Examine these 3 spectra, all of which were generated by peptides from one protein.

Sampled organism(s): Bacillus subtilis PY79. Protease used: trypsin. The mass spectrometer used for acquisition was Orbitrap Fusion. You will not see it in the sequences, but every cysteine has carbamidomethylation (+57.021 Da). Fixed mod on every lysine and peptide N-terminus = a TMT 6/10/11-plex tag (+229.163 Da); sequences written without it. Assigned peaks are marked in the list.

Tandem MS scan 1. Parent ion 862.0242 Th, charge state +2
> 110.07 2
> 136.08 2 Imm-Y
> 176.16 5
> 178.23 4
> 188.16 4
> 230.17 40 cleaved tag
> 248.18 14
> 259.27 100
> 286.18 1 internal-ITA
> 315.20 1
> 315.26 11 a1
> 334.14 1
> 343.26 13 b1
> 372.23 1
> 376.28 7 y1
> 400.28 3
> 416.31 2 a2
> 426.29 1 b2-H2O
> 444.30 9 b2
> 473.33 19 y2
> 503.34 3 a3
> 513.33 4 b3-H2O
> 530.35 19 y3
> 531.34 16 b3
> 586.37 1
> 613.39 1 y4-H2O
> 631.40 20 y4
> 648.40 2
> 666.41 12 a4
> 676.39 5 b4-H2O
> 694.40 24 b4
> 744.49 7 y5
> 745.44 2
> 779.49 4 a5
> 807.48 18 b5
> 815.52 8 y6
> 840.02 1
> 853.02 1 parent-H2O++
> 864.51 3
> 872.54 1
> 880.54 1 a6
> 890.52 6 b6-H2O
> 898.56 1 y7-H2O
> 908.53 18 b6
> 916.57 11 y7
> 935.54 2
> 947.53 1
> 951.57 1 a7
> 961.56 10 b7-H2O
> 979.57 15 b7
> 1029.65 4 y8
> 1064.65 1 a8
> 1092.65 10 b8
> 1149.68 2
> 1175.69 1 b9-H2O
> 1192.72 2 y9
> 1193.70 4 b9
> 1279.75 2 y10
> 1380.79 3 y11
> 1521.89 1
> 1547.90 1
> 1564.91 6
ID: LTSYITALTGPK (near certain)

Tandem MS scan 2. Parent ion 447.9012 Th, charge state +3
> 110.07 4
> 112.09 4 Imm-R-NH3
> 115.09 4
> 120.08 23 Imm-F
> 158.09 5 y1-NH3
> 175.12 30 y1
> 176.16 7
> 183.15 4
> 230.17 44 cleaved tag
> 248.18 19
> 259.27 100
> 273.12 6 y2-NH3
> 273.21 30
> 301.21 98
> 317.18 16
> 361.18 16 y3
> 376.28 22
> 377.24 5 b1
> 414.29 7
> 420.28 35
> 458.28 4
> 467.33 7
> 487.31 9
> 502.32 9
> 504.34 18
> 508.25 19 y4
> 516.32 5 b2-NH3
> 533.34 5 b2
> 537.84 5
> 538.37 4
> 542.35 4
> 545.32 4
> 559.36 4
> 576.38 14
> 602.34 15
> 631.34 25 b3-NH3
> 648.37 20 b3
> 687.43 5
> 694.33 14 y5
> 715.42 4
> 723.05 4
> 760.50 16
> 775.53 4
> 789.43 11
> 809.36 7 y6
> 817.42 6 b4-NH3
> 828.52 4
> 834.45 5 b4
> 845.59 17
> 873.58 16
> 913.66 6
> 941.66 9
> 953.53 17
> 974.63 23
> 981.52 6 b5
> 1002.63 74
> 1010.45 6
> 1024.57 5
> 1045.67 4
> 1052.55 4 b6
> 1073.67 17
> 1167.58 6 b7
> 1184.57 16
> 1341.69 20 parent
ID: FRDWFADR (near certain)

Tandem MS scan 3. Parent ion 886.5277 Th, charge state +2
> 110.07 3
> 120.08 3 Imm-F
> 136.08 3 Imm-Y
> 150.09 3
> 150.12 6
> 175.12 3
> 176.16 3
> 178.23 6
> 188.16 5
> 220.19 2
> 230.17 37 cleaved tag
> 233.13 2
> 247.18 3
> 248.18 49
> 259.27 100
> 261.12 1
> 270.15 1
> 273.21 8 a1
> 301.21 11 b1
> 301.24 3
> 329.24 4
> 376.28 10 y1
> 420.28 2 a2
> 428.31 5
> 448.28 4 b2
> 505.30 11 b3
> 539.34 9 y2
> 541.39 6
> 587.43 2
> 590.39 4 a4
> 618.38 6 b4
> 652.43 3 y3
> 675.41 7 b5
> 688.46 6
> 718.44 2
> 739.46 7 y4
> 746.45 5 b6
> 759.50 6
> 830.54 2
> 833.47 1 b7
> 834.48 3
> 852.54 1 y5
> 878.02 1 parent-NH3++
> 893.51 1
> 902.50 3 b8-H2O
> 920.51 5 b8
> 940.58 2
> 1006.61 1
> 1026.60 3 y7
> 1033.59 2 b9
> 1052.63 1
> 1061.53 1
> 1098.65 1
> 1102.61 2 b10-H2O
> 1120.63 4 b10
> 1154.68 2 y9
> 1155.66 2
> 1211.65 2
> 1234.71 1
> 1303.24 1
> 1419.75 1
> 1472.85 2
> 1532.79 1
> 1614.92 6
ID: AFGLGASSLSLYK (very likely)

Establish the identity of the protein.
Lactate utilization protein B (lutB, O07021).

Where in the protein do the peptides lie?
LTSYITALTGPK (268-279), AFGLGASSLSLYK (407-419), FRDWFADR (462-469).

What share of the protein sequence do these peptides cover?
That is 33 of 479 residues, so 7%.